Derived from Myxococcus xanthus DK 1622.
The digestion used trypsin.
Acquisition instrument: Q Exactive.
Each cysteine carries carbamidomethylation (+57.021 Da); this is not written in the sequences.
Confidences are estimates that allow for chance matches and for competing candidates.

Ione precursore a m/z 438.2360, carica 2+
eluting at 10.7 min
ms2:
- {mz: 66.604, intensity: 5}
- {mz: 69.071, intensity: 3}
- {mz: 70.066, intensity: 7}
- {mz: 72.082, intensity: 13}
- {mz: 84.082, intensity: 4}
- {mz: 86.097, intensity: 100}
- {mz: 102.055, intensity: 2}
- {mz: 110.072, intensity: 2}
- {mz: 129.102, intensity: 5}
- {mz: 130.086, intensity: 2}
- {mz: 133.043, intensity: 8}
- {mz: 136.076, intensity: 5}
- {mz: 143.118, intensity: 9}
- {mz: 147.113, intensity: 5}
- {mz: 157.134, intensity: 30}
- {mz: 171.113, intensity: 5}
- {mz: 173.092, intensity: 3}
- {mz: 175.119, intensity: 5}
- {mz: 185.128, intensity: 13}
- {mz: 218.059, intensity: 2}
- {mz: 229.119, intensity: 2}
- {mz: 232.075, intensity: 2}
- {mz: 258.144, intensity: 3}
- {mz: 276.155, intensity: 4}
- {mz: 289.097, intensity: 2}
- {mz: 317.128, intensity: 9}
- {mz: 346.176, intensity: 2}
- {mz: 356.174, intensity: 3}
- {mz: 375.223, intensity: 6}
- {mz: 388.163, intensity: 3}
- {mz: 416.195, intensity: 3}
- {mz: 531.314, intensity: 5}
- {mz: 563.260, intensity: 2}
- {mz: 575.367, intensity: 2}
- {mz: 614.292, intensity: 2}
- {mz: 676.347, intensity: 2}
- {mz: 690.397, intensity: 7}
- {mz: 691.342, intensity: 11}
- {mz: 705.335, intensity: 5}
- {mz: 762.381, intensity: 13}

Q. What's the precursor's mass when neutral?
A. In daltons, 874.457, from (m/z − 1.00728) × 2.

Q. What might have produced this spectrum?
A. {"IACGVVEK": 0.99}

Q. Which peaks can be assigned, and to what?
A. 86.097 Imm-L/I, 157.134 a2, 72.082 Imm-V, 762.381 y7, 185.128 b2, 691.342 y6, 317.128 internal-CGV, 133.043 Imm-C(cam), 375.223 y3, 129.102 y1-H2O, 147.113 y1, 531.314 y5, 276.155 y2, 84.082 Imm-K-NH3, 258.144 y2-H2O, 388.163 internal-ACGV, 416.195 internal-CGVV, 102.055 Imm-E, 346.176 y6²⁺, 130.086 y1-NH3, 218.059 internal-CG, 289.097 internal-ACG, 229.119 internal-VE, 232.075 internal-AC